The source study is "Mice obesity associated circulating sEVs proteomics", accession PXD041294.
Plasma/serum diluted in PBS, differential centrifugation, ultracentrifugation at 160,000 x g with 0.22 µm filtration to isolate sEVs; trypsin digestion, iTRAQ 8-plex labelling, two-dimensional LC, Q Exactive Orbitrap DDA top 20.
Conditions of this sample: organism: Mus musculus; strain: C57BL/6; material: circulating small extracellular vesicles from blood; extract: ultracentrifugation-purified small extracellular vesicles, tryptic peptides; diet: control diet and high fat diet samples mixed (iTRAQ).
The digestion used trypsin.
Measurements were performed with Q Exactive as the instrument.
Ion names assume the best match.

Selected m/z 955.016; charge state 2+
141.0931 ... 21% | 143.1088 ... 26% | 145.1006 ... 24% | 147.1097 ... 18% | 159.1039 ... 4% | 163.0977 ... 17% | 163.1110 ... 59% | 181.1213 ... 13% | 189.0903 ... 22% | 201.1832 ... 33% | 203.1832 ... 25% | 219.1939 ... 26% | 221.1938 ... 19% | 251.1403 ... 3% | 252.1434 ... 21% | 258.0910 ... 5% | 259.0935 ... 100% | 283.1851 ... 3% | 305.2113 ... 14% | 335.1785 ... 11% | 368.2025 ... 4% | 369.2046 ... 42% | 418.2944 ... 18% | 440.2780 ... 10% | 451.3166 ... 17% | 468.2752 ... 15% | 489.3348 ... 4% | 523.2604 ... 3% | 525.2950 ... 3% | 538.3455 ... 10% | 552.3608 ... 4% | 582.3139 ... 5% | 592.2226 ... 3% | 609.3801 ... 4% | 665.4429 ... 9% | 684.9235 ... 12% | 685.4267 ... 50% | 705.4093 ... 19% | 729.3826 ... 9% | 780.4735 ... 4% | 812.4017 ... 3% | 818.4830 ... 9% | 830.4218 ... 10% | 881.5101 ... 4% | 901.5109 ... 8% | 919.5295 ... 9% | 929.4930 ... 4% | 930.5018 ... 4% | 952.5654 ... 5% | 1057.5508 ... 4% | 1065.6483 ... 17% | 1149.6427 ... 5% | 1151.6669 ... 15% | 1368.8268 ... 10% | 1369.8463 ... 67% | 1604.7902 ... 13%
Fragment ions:
305.2113 → tag ion
440.2780 → a1
451.3166 → y1
468.2752 → b1
525.2950 → b2
538.3455 → y2
582.3139 → b3
609.3801 → y3
729.3826 → b4
830.4218 → b5
929.4930 → b6
930.5018 → b6 iso1
1057.5508 → b7
First choice: [+304.2054]-YGGFTVQNEASK[+304.2054] 0.90
Mods: an iTRAQ 8-plex tag on the N-terminus and an iTRAQ 8-plex tag on K12; Elemental formula: C71[13C]14H133N21[15N]2O26; Calculated mass: 1908.0203 Da; Matched intensity: 12%; Neutral mass: 1908.017 Da; Order not fixed by the main ion series: N8-E9